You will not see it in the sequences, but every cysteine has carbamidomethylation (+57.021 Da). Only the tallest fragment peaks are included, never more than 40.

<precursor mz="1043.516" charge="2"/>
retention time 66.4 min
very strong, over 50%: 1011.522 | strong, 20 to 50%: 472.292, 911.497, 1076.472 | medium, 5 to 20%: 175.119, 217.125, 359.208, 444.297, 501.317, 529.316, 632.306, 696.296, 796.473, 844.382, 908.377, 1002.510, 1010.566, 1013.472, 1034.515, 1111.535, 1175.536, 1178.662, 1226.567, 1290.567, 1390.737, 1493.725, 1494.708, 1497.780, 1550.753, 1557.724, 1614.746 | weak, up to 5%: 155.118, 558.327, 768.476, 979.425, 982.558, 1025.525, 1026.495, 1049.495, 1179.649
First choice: [Delta:H(2)C(2)]-KGFIGPGIDVPAPDM[Oxidation]STGER
Assignment confidence: 85%
Modified residues: an acetaldehyde adduct on the N-terminus and oxidation on M15 | Explained intensity: 86% | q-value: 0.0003 | Protein: Glutamate dehydrogenase 1, mitochondrial (Glud1, P26443) | Taxon: Mus musculus
Peak assignments: y1+ 175.119 | y6+ 696.296 | y8+ 908.377 | y9+ 979.425 | y10+ 1076.472 | y11+ 1175.536 | y12+ 1290.567 | y15+ 1557.724 | y16+ 1614.746 | b1+ 155.118 | b3+ 359.208 | b4+ 472.292 | b5+ 529.316 | b8+ 796.473 | b9+ 911.497 | b10+ 1010.566 | b12+ 1178.662 | b14+ 1390.737 | y8-CH4SO+ 844.382 | y11-CH4SO+ 1111.535 | y12-CH4SO+ 1226.567 | y15-CH4SO+ 1493.725 | y16-CH4SO+ 1550.753 | a4+ 444.297 | a5+ 501.317 | a8+ 768.476 | precursor-CH4SO++ 1011.522 | precursor-H2O++ 1034.515

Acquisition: Sample organism: Mus musculus. Experimental condition: strain: C57BL/6; material: jejunum enterocytes. Enzymatic digestion was performed using trypsin. Fragmentation: HCD.